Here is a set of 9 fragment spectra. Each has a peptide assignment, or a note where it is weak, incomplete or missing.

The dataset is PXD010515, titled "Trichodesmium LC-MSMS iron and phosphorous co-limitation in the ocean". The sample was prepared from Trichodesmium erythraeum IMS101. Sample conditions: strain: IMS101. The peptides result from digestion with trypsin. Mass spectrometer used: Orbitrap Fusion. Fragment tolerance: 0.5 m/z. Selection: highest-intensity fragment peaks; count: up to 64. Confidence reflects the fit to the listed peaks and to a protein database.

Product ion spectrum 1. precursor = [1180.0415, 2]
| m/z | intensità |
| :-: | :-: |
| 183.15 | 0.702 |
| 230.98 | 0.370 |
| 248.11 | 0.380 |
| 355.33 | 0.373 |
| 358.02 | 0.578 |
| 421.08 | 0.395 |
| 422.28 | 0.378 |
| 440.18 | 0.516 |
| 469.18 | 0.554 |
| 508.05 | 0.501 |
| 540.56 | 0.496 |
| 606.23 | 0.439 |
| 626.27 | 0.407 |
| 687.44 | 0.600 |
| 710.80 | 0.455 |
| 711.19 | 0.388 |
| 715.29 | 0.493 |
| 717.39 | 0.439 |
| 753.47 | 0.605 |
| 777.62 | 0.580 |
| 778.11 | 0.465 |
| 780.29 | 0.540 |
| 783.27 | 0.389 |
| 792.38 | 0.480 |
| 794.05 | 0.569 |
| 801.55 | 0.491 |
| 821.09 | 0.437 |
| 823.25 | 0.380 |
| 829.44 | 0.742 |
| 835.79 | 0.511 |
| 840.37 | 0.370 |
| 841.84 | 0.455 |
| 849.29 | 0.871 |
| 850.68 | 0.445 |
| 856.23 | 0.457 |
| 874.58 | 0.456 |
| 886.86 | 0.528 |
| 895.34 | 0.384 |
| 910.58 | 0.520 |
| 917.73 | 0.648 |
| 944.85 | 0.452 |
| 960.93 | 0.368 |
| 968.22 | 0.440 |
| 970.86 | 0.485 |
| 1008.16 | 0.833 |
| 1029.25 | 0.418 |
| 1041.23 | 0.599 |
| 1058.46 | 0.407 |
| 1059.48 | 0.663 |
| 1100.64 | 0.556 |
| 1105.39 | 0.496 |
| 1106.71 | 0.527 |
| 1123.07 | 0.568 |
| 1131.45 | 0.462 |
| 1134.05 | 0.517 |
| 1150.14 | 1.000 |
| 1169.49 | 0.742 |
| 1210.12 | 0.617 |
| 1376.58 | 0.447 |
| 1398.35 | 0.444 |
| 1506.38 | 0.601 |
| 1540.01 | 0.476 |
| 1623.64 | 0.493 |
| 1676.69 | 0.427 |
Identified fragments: -
Proposed peptides: not identified

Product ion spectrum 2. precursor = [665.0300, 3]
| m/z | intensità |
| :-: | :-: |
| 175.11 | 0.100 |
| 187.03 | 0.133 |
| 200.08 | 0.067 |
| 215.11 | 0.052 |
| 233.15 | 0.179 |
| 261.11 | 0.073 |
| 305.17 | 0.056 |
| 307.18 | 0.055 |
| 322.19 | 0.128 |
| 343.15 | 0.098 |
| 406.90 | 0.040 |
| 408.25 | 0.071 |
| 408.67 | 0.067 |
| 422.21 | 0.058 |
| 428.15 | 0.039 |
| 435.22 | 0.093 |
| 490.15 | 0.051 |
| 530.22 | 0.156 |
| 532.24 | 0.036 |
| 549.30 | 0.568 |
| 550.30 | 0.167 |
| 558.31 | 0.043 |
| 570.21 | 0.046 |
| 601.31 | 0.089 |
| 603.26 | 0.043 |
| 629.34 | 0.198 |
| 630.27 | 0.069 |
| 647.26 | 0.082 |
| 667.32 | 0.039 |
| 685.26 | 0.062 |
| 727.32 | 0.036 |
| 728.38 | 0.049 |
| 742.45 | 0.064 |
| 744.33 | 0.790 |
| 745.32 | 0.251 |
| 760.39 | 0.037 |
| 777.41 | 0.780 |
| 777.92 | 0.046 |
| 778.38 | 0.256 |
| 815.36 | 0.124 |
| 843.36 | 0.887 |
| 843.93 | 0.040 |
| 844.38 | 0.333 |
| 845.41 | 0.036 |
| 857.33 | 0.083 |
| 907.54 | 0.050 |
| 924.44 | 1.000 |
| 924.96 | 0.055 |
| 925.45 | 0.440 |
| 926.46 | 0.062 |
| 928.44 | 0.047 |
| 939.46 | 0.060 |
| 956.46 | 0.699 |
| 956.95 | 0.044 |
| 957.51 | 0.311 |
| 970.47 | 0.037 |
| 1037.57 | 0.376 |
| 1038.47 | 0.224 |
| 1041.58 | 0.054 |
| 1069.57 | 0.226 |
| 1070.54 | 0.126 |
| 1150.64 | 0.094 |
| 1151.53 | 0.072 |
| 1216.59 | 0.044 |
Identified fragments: -
Proposed peptides: unidentified

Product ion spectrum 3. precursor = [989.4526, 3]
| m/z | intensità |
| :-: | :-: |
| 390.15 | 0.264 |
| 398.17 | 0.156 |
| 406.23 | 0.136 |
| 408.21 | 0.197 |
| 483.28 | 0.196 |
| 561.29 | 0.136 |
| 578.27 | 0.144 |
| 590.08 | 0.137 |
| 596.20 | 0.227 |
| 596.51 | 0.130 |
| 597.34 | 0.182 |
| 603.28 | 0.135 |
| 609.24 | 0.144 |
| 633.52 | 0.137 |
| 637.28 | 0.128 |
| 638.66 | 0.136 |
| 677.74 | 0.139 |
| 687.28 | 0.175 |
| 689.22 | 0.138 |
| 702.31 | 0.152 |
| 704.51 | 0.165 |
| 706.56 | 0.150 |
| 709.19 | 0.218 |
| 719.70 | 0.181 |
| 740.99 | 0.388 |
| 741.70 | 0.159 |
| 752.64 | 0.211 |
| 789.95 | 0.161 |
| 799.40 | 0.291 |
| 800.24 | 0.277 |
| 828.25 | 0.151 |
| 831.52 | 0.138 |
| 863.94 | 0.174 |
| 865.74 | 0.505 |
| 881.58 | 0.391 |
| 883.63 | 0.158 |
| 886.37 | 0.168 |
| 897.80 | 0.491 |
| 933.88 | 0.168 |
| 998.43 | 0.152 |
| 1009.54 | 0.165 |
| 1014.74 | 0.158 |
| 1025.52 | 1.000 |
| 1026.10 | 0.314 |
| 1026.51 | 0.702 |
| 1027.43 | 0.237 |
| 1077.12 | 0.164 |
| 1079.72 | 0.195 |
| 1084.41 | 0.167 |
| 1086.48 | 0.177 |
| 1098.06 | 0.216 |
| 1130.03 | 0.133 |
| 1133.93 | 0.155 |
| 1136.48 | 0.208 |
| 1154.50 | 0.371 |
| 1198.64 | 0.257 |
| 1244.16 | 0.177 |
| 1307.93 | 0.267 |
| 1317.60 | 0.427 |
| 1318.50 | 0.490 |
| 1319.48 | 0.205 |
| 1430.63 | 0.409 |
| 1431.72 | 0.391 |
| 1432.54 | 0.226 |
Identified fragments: -
Proposed peptides: no peptide assigned

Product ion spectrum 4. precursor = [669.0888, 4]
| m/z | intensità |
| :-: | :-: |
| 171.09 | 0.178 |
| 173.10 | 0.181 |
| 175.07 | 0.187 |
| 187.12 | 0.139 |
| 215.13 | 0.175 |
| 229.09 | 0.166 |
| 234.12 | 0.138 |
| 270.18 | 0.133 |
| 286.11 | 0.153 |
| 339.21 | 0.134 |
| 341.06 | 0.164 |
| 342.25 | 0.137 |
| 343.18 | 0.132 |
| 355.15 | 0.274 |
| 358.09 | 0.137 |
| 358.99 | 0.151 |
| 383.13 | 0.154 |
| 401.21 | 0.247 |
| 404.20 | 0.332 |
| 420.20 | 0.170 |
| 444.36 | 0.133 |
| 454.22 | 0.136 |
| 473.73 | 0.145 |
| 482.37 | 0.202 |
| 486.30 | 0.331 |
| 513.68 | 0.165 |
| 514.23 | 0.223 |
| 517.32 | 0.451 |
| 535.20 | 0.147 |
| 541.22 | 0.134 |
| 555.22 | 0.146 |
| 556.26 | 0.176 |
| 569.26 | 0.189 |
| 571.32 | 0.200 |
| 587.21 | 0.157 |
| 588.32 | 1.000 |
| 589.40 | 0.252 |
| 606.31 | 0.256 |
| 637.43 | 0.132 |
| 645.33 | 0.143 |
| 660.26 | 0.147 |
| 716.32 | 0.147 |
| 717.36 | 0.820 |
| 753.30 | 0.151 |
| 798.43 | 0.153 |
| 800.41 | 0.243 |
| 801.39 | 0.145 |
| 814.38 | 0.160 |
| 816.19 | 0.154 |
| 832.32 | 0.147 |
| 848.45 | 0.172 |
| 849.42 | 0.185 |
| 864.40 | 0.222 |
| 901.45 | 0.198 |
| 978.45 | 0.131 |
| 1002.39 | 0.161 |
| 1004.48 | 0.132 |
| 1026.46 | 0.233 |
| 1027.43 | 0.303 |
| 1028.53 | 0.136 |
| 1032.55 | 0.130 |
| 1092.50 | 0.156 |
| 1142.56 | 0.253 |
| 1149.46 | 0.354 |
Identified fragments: -
Proposed peptides: no peptide assigned

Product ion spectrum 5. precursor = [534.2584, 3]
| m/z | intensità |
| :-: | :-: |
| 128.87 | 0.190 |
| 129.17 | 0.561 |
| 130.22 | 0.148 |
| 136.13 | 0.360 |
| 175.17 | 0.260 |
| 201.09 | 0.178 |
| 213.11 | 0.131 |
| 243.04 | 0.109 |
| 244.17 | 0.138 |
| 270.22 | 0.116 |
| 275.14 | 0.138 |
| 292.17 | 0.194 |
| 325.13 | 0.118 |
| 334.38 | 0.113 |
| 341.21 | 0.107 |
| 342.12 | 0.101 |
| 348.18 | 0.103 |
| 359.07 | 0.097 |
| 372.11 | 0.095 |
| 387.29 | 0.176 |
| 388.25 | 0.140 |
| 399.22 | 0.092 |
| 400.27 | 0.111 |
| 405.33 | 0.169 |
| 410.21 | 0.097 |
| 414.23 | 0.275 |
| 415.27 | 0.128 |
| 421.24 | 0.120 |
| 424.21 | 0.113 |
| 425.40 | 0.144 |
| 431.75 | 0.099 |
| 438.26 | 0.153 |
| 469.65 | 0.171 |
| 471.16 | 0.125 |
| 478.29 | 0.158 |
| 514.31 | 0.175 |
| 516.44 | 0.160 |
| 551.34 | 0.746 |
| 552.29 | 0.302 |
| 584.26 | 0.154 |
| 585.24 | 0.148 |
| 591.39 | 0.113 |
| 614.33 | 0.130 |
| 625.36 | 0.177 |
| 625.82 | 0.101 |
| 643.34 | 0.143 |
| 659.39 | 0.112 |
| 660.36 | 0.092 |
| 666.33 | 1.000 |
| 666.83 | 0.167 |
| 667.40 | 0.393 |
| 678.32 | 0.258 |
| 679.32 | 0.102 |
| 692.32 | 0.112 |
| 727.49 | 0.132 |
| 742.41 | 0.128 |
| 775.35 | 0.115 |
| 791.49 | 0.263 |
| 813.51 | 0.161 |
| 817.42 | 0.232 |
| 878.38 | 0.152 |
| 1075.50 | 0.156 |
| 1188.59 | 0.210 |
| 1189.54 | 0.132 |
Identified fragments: -
Proposed peptides: none found

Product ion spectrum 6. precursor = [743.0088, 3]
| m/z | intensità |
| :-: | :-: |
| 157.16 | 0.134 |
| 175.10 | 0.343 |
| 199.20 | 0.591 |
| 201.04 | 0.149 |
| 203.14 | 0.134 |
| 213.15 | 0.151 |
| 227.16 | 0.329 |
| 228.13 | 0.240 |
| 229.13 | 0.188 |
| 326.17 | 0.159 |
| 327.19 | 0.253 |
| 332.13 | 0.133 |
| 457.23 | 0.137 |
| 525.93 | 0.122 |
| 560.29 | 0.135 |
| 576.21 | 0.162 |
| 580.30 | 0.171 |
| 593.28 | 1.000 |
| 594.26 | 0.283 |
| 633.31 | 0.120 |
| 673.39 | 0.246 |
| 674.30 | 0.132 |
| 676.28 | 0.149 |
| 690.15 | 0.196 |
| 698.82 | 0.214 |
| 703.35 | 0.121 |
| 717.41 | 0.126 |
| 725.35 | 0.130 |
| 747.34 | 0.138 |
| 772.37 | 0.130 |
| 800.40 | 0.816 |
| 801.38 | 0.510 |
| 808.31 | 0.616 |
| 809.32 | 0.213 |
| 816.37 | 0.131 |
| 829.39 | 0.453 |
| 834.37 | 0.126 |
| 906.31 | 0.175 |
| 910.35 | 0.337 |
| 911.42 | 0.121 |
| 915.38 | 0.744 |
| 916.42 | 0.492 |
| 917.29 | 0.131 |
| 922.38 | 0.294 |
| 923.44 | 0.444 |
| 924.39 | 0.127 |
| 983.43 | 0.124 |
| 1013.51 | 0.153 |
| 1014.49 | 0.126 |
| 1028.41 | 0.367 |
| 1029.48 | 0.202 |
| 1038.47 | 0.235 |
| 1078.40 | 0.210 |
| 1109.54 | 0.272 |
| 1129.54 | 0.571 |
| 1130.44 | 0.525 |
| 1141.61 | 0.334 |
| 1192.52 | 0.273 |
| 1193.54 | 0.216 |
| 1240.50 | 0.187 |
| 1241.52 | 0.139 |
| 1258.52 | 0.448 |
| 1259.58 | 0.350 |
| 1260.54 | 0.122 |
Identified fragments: -
Proposed peptides: no confident match

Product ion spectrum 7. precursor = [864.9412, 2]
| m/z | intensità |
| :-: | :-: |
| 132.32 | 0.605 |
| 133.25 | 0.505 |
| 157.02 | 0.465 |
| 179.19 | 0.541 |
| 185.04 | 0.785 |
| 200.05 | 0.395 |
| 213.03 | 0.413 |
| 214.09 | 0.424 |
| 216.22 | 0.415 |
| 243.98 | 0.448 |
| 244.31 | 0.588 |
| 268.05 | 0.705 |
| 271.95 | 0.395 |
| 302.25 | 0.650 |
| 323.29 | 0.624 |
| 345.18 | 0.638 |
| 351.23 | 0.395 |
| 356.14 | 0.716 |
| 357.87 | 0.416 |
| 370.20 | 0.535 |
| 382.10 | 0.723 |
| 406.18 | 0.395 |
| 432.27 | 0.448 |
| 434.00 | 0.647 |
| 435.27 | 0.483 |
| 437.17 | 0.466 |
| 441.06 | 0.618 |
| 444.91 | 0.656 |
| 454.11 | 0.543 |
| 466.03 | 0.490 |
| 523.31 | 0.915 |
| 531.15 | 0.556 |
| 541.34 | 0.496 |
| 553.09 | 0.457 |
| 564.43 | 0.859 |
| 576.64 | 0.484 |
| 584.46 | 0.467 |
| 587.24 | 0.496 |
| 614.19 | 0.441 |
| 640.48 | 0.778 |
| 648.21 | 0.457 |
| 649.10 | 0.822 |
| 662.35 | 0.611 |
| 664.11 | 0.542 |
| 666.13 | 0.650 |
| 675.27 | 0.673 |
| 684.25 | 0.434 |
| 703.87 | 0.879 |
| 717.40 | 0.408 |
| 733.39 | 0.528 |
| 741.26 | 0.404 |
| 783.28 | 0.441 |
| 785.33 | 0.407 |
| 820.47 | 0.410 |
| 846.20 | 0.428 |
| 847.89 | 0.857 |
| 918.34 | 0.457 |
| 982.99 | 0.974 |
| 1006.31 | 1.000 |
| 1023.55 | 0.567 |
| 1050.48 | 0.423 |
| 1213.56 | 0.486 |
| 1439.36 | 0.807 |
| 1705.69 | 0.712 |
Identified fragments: -
Proposed peptides: unidentified

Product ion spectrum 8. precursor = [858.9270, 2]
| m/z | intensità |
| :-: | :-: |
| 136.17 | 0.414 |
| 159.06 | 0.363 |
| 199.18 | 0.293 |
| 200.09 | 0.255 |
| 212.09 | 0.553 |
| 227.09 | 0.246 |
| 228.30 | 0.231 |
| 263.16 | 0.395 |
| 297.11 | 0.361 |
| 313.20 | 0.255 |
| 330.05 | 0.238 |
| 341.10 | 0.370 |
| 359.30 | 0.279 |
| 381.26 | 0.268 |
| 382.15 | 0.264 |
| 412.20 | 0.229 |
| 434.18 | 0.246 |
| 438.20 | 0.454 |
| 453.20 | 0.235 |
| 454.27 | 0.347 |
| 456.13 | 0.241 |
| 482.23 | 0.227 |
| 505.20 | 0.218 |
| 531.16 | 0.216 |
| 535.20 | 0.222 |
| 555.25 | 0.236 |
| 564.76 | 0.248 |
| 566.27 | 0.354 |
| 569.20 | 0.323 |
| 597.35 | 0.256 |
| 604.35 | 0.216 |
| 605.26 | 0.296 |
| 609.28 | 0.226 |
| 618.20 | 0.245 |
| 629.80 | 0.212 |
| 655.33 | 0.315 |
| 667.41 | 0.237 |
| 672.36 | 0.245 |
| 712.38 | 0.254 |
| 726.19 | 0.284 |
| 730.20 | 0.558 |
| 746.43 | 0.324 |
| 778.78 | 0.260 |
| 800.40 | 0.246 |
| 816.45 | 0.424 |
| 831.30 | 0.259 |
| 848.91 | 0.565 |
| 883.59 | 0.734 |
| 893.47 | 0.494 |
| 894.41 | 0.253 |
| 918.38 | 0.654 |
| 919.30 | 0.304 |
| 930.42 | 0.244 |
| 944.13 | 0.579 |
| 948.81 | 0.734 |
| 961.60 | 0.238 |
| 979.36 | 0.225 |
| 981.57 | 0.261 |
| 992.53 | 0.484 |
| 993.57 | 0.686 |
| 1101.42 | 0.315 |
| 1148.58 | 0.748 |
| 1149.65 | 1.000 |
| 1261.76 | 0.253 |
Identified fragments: -
Proposed peptides: unassigned

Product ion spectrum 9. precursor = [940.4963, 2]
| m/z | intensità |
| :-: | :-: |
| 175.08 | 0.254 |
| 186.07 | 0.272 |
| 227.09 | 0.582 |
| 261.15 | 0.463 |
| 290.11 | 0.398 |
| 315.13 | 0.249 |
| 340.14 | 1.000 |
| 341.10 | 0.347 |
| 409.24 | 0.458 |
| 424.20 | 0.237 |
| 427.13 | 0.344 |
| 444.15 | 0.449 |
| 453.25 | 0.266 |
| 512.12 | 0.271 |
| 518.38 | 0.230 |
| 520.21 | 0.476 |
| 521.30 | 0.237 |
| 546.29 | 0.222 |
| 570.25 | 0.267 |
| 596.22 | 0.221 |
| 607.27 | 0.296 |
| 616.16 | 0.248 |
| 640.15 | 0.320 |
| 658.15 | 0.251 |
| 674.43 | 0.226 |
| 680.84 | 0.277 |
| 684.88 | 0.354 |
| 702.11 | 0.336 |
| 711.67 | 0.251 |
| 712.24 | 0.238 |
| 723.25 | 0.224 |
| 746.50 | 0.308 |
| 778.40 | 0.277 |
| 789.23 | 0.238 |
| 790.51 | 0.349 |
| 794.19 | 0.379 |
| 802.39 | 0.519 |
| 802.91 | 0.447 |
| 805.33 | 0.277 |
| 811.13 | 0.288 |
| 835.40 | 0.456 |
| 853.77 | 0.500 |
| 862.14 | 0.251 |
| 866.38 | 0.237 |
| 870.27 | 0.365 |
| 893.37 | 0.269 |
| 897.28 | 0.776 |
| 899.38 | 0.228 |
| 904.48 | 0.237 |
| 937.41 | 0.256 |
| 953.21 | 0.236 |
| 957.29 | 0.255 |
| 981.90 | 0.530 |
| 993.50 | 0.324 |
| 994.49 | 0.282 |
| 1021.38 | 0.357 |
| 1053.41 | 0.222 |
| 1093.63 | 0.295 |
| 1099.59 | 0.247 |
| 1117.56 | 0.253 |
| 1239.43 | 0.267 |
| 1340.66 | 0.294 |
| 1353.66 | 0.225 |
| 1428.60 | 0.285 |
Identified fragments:
340.14,b_3
453.25,b_4
512.12,a_5
520.21,y_4
607.27,y_5
778.40,y_7
835.40,y_15++
993.50,y_9
1239.43,y_11
1340.66,y_12
Proposed peptides:
1) LPELSTFVSQGNSPYLK - 90%